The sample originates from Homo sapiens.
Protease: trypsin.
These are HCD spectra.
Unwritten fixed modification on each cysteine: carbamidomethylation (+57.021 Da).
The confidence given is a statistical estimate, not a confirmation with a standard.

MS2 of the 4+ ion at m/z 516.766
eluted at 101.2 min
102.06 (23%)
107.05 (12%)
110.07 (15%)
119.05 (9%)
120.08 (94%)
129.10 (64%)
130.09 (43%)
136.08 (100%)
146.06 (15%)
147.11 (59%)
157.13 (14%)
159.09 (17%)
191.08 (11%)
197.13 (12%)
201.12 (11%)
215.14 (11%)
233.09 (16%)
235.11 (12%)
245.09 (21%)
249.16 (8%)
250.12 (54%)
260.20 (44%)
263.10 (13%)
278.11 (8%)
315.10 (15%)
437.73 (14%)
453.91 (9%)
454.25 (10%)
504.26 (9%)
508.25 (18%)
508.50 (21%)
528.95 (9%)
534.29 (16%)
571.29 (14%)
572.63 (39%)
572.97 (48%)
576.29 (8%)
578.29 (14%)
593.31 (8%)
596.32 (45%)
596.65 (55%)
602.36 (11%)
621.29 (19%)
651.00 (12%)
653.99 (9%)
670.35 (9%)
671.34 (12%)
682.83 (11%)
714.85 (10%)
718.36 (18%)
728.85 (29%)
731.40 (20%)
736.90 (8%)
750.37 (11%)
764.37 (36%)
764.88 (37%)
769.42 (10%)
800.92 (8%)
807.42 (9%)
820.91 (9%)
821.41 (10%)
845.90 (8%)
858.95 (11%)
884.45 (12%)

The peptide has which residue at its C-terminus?
Lysine (K)

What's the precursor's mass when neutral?
Evaluating 4 × (m/z − 1.00728) gives 2063.035 Da.

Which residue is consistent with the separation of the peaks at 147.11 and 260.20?
The spacing of 113.09 matches leucine or isoleucine (L/I), whose residue mass is 113.08.

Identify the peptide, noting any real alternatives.
NYADQISRLEEREAELK (0.99)

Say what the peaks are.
{"immonium E": 102.06, "y1-H2O": 129.10, "y1-NH3": 130.09, "immonium Y": 136.08, "y1": 147.11, "a2": 250.12, "y2": 260.20, "b2": 278.11, "y7^2": 437.73, "y11^3": 453.91, "y11^3 M+1": 454.25, "y13^3": 534.29, "y14^3": 572.63, "y14^3 M+1": 572.97, "y15^3": 596.32, "y15^3 M+1": 596.65, "y12^2": 736.90}

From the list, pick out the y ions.
y1, y2, y7, y11, y12, y13, y14 and y15.

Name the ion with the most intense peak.
m/z 136.08 is due to immonium Y, that is, the immonium ion of tyrosine.